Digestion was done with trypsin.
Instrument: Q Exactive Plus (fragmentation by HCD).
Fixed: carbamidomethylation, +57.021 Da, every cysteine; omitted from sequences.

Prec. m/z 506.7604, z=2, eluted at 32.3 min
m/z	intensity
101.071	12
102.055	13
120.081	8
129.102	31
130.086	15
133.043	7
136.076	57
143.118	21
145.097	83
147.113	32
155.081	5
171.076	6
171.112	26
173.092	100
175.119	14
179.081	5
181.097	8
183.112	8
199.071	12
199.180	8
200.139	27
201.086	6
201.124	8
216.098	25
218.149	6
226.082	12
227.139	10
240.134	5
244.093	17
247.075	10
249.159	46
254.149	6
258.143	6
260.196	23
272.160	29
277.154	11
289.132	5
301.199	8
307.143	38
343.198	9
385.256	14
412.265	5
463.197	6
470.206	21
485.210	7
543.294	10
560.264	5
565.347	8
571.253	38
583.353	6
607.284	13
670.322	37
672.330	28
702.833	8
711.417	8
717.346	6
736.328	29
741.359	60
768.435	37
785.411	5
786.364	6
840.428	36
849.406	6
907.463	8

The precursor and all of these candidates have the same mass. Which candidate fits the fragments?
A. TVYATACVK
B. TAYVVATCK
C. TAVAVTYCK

TAVAVTYCK, choice C.

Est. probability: 0.99
Labelled peaks: 147.113 is y_1+ | 307.143 is y_2+ | 470.206 is y_3+ | 571.253 is y_4+ | 670.322 is y_5+ | 741.359 is y_6+ | 840.428 is y_7+ | 173.092 is b_2+ | 272.160 is b_3+ | 343.198 is b_4+ | 129.102 is y_1-H2O+ | 130.086 is y_1-NH3+ | 289.132 is y_2-H2O+ | 155.081 is b_2-H2O+ | 254.149 is b_3-H2O+ | 145.097 is a_2+ | 143.118 is int AV-CO | 171.112 is int AV | 183.112 is int VT-H2O | 201.124 is int VT | 133.043 is Imm-C(cam) | 136.076 is Imm-Y